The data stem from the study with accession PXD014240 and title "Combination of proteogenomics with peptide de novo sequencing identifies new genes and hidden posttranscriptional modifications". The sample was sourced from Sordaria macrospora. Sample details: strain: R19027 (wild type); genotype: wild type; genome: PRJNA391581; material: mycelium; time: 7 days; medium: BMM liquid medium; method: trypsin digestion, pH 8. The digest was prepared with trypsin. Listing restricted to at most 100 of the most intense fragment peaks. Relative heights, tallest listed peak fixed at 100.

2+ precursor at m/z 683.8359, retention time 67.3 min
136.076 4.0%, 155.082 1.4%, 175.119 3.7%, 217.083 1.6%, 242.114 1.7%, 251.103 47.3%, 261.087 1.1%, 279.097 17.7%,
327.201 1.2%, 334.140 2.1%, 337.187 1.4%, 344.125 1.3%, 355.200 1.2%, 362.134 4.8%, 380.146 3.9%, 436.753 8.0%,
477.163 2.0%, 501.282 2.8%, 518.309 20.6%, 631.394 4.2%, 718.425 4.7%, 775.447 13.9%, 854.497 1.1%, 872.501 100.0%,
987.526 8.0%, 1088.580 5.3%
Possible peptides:
* DYTDPGSLPFVR - confident
Mods: none; Calculated mass: 1365.6565 Da; Precursor error: +0.6 ppm; Intensity explained: 98%; Source protein: 3-phytase (SMACR_00997, A0A8S8ZJ10); Protein positions: 245-256; Protein's organism: Sordaria macrospora; Measured neutral mass: 1365.657 Da; Residues whose order the peaks leave open: D1-Y2, P9-V11
Assignments: y(8) at 872.501, a(2) at 251.103, y(4) at 518.309, b(2) at 279.097, y(7) at 775.447, y(8)(2+) at 436.753, y(9) at 987.526, y(10) at 1088.580, b(3)-H2O at 362.134, y(6) at 718.425, y(5) at 631.394, Imm-Y at 136.076, b(3) at 380.146, y(1) at 175.119, y(4)-NH3 at 501.282, b(4)-H2O at 477.163, int(PGS) at 242.114, int(TD) at 217.083, int(PG) at 155.082, int(PGSL) at 355.200, b(2)-H2O at 261.087, y(8)-H2O at 854.497